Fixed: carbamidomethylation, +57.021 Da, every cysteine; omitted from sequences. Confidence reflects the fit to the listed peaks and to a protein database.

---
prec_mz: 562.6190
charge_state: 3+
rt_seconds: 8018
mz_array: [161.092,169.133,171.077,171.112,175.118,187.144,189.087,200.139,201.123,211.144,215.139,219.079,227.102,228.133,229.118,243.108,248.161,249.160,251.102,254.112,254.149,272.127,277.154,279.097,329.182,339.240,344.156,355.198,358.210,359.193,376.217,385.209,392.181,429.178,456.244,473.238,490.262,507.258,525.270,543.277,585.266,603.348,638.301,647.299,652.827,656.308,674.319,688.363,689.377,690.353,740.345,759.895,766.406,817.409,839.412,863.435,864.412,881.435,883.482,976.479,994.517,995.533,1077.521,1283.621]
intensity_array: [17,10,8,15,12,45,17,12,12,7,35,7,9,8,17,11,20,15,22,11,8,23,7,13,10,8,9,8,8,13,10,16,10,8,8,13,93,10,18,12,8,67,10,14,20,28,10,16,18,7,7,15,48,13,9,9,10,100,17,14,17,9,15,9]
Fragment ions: y7 881.435, y4 490.262, y5 603.348, y6 766.406, internal-TI-CO 187.144, internal-TI 215.139, b3-H2O 272.127, internal-DY-CO 251.102, y2 248.161, a2 161.092, internal-ID 229.118, y8 994.517, b2 189.087, b4-H2O 385.209, internal-YI-CO 249.160, y4-NH3 473.238, y3-NH3 359.193, internal-DY 279.097, internal-ID-CO 201.123, internal-IN-CO 200.139, b6-H2O 543.277, internal-NQ 243.108, y3 376.217, y7-NH3 864.412, b7-H2O 674.319, internal-IDY 392.181, internal-NQT 344.156, y11 1283.621, y7-H2O 863.435, y3-H2O 358.210, b5-H2O 456.244, internal-IN 228.133, b2-H2O 171.077, internal-SM 219.079, internal-YI 277.154, y12-NH3++ 690.353
Match: STTIASMIDYINQTK - 0.99
PTMs: none
Calculated mass: 1684.8342 Da
Precursor mass error: +0.6 ppm
Bond coverage: 9 of 14
From protein: Twitching motility protein PilT (pilT, O66950)
Protein positions: 150-164
Residues the ladder does not order: S1-T2, T3-I4, A5-M7, T14-K15

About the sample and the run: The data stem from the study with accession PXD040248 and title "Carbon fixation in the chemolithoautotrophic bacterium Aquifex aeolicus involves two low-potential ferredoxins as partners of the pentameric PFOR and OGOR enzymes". The sample originates from Aquifex aeolicus. Experimental condition: strain: VF5; material: cells; medium: SME mineral medium with thiosulfate under H2/CO2; time: late exponential phase; extract: total protein extract (5% SDS), S-Trap digestion. enzyme=trypsin. The mass spectrometer used was Q Exactive, with HCD as the fragmentation method.